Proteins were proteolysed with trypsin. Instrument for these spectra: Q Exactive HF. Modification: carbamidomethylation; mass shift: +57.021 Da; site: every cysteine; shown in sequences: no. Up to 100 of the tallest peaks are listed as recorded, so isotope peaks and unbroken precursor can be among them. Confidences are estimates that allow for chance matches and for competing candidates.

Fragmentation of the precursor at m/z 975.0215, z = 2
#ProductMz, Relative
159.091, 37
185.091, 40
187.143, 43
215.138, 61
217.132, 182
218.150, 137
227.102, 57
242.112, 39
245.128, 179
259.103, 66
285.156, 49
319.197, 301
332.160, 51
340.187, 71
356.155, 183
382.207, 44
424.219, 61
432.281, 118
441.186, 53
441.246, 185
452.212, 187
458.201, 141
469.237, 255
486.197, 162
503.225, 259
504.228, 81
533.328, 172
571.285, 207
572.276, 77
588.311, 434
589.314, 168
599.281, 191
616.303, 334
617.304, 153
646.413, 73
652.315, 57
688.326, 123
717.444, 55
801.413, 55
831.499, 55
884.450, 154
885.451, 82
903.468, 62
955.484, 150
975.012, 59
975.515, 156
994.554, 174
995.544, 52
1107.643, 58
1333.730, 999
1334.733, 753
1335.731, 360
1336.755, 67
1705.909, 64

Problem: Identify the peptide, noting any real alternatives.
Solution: FPSGNLPEIYNALTITAK (secure)

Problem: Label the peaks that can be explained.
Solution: 1333.730 is y12, 1334.733 is y12 iso1, 588.311 is a6, 1335.731 is y12 iso2, 616.303 is b6, 319.197 is y3, 503.225 is b5, 469.237 is PSGNL internal, 599.281 is b6-NH3, 356.155 is PSGN internal, 217.132 is a2, 245.128 is b2, 994.554 is y9, 533.328 is y5, 589.314 is a6 iso1, 486.197 is b5-NH3, 617.304 is b6 iso1, 955.484 is b9, 218.150 is y2, 688.326 is PEIYNA internal, 432.281 is y4, 504.228 is b5 iso1, 646.413 is y6, 340.187 is LPE internal, 259.103 is SGN internal, 215.138 is LT internal, 1107.643 is y10, 227.102 is PE internal, 831.499 is y8, 717.444 is y7, 332.160 is b3, 285.156 is GNL internal, 382.207 is GNLP internal, 187.143 is LT-CO internal, 185.091 is PS internal, 242.112 is PSG internal

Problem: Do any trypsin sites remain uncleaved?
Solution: Missed sites: 0.

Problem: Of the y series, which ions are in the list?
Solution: y2, y3, y4, y5, y6, y7, y8, y9, y10 and y12.

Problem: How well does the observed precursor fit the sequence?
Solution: Compared with the calculated m/z (975.0226), the error amounts to -1.1 ppm.